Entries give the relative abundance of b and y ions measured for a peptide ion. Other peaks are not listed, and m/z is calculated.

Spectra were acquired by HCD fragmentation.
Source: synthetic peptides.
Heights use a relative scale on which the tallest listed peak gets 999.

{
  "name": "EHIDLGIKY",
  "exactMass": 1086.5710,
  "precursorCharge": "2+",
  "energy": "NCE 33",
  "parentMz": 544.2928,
  "x": [182.081, 267.109, 310.176, 380.193, 423.260, 453.756, 479.771, 480.282, 495.220, 593.366, 608.304, 665.325, 708.393, 778.409, 821.477],
  "height": [400, 869, 999, 310, 50, 70, 180, 190, 190, 170, 140, 779, 240, 290, 380],
  "annotation": ["y1", "b2", "y2", "b3", "y3", "b8^2", "y8^2", "y4", "b4", "y5", "b5", "b6", "y6", "b7", "y7"]
}

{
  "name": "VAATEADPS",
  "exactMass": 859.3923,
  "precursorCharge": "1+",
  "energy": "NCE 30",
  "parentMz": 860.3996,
  "x": [171.113, 203.103, 242.150, 318.130, 343.198, 472.240, 658.304],
  "height": [230, 999, 280, 260, 440, 190, 659],
  "annotation": ["b2", "y2", "b3", "y3", "b4", "b5", "b7"]
}

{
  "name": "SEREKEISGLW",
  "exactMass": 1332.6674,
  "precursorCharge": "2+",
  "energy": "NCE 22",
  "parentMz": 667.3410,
  "x": [205.097, 318.181, 462.235, 508.754, 559.304, 565.296, 575.319, 630.321, 759.363, 872.447, 959.479, 1016.501, 1129.585],
  "height": [226, 64, 64, 129, 64, 999, 32, 32, 97, 161, 97, 97, 97],
  "annotation": ["y1", "y2", "y4", "b9^2", "y9^2", "b10^2", "y5", "b5", "b6", "b7", "b8", "b9", "b10"]
}

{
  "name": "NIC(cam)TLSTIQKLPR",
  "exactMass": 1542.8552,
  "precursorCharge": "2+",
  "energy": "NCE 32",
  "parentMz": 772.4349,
  "x": [175.119, 228.134, 272.172, 385.256, 388.165, 471.790, 489.213, 513.351, 528.332, 578.856, 580.311, 602.297, 641.409, 658.871, 689.329, 715.413, 754.493, 855.541, 942.573, 1055.657, 1156.705, 1159.614, 1272.698, 1316.735],
  "height": [130, 539, 500, 270, 290, 40, 130, 150, 60, 60, 10, 50, 300, 709, 30, 140, 180, 320, 999, 519, 599, 10, 60, 779],
  "annotation": ["y1", "b2", "y2", "y3", "b3", "y8^2", "b4", "y4", "y9^2", "y10^2", "b10^2", "b5", "y5", "y11^2", "b6", "y12^2", "y6", "y7", "y8", "y9", "y10", "b10", "b11", "y11"]
}

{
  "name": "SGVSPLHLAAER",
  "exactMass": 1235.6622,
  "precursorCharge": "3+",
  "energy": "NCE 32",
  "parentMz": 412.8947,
  "x": [145.061, 175.119, 244.129, 280.164, 304.162, 331.161, 339.682, 348.693, 375.199, 405.235, 428.214, 446.236, 453.761, 497.277, 546.812, 559.320, 575.322, 696.379, 809.463, 906.516, 993.548],
  "height": [260, 270, 140, 100, 30, 20, 20, 999, 150, 170, 10, 729, 480, 519, 10, 919, 40, 709, 240, 130, 40],
  "annotation": ["b2", "y1", "b3", "y5^2", "y2", "b4", "b7^2", "y6^2", "y3", "y7^2", "b5", "y4", "y8^2", "y9^2", "y10^2", "y5", "y11^2", "y6", "y7", "y8", "y9"]
}

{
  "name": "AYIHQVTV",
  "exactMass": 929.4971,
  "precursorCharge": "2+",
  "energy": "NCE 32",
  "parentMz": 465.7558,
  "x": [110.071, 118.086, 219.134, 235.108, 348.192, 356.692, 407.216, 446.261, 485.251, 583.320, 613.309, 696.404, 712.378, 813.425, 859.467],
  "height": [470, 859, 889, 330, 50, 20, 100, 30, 529, 110, 999, 120, 519, 120, 20],
  "annotation": ["immonium H", "y1", "y2", "b2", "b3", "b6^2", "b7^2", "y4", "b4", "y5", "b5", "y6", "b6", "b7", "y7"]
}

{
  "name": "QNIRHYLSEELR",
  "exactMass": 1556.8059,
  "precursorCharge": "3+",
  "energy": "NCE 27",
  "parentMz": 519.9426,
  "x": [175.119, 243.109, 288.203, 317.164, 325.180, 406.712, 417.246, 455.237, 463.254, 506.770, 512.294, 523.767, 546.288, 571.291, 601.817, 633.320, 635.812, 649.353, 658.359, 715.381, 746.404, 812.416, 909.468],
  "height": [59, 39, 294, 39, 98, 333, 78, 98, 215, 59, 59, 39, 137, 39, 118, 999, 98, 274, 255, 235, 431, 39, 118],
  "annotation": ["y1", "b2", "y2", "y5^2", "b5^2", "b6^2", "y3", "y7^2", "b7^2", "b8^2", "b4", "y8^2", "y4", "b9^2", "y9^2", "y5", "b10^2", "b5", "y10^2", "y11^2", "y6", "b6", "y7"]
}

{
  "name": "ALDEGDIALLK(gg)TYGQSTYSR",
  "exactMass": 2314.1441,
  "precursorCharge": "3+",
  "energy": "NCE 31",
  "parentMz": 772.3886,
  "x": [175.119, 185.128, 262.151, 300.155, 425.214, 429.198, 486.219, 526.262, 601.246, 613.294, 652.815, 709.357, 714.330, 741.353, 765.899, 785.368, 798.374, 801.418, 857.960, 898.452, 915.473, 943.984, 961.437, 1008.505, 1062.485, 1066.019, 1304.623, 1417.707, 1530.791, 1601.828],
  "height": [70, 470, 110, 330, 100, 50, 110, 110, 280, 320, 180, 150, 200, 170, 60, 90, 909, 80, 30, 70, 20, 30, 689, 20, 999, 50, 529, 330, 150, 110],
  "annotation": ["y1", "b2", "y2", "b3", "y3", "b4", "b5", "y4", "b6", "y5", "y10^2", "y11^2", "b7", "y6", "y12^2", "b8", "y7", "y13^2", "y14^2", "b9", "y15^2", "y16^2", "y8", "y17^2", "y9", "y18^2", "y10", "y11", "y12", "y13"]
}

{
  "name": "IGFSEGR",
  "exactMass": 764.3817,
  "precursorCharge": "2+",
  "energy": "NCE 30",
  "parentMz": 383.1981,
  "x": [171.113, 175.119, 232.140, 361.183, 448.215, 595.283, 652.305],
  "height": [80, 70, 120, 70, 240, 280, 999],
  "annotation": ["b2", "y1", "y2", "y3", "y4", "y5", "y6"]
}

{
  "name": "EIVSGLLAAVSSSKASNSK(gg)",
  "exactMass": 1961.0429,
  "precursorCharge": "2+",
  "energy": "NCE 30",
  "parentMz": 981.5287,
  "x": [243.134, 261.156, 342.202, 348.188, 429.234, 462.231, 486.256, 549.263, 599.340, 620.300, 712.424, 748.395, 767.415, 783.461, 810.931, 835.427, 854.498, 860.465, 922.459, 953.567, 1009.491, 1108.559, 1179.596, 1250.634, 1363.718, 1476.802, 1533.823, 1620.855],
  "height": [380, 230, 140, 270, 50, 110, 270, 140, 460, 170, 240, 160, 30, 310, 110, 230, 280, 70, 340, 100, 999, 669, 789, 749, 400, 80, 110, 110],
  "annotation": ["b2", "y1", "b3", "y2", "b4", "y3", "b5", "y4", "b6", "y5", "b7", "y6", "y15^2", "b8", "y16^2", "y7", "b9", "y17^2", "y8", "b10", "y9", "y10", "y11", "y12", "y13", "y14", "y15", "y16"]
}

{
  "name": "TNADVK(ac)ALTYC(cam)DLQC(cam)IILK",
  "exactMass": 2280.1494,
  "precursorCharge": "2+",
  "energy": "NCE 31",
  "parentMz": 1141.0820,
  "x": [216.098, 260.197, 287.135, 373.281, 402.162, 486.365, 501.230, 646.396, 671.336, 742.373, 774.454, 855.457, 887.538, 1002.565, 1162.596, 1325.659, 1426.707, 1539.791, 1610.828, 1780.934],
  "height": [380, 90, 210, 220, 609, 60, 280, 400, 190, 100, 240, 80, 180, 180, 470, 629, 999, 539, 470, 320],
  "annotation": ["b2", "y2", "b3", "y3", "b4", "y4", "b5", "y5", "b6", "b7", "y6", "b8", "y7", "y8", "y9", "y10", "y11", "y12", "y13", "y14"]
}

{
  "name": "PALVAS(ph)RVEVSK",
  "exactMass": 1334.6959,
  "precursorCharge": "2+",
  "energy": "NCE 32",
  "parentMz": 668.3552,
  "x": [147.113, 169.097, 234.145, 282.181, 333.213, 381.250, 462.256, 502.252, 551.786, 584.310, 595.302, 717.425, 874.455, 884.424, 1003.497, 1054.529, 1102.566, 1167.613],
  "height": [340, 999, 759, 739, 230, 190, 100, 210, 90, 70, 50, 90, 60, 60, 240, 80, 160, 70],
  "annotation": ["y1", "b2", "y2", "b3", "y3", "b4", "y4", "b9^2", "b10^2", "y10^2", "b11^2", "y6", "b8", "y7", "b9", "y9", "b10", "y10"]
}

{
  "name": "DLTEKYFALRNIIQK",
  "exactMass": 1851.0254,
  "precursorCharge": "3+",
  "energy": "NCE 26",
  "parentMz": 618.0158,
  "x": [147.113, 229.118, 697.419, 732.896, 761.941, 789.438, 812.464, 853.467],
  "height": [666, 333, 333, 666, 666, 666, 999, 333],
  "annotation": ["y1", "b2", "y11^2", "b12^2", "y12^2", "b13^2", "y13^2", "b14^2"]
}